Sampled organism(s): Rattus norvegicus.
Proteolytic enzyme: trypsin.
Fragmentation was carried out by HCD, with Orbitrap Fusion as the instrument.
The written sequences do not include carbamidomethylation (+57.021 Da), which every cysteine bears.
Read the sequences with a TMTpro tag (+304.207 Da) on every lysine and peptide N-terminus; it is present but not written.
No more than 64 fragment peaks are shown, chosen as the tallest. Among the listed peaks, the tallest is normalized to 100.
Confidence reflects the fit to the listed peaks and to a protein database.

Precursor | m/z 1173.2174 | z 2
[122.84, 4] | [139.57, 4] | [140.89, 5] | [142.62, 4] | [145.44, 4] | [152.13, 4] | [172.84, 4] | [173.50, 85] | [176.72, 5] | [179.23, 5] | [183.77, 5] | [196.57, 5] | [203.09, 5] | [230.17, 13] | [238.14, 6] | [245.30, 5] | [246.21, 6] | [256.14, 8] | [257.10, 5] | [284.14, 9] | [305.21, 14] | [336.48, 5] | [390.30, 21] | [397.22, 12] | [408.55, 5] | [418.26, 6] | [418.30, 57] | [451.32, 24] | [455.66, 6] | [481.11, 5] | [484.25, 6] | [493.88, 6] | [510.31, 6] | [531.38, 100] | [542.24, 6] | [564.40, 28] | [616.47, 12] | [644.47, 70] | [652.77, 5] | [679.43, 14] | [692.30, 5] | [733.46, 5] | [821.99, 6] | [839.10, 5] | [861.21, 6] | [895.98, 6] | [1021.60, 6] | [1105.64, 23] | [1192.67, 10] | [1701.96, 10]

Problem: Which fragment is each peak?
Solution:
256.14: PW-CO internal
284.14: PW internal
305.21: tag ion
390.30: a1
397.22: IPW internal
418.30: b1
451.32: y1
510.31: LIPW internal
531.38: b2
542.24: PESLD internal
564.40: y2
616.47: a3
644.47: b3
679.43: y3
1105.64: y7
1192.67: y8
1701.96: y12

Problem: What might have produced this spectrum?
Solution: ILIPWLLSPESLDIK 99%

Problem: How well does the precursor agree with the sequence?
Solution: The m/z should be 1173.2206 in theory, so the error is -2.8 ppm.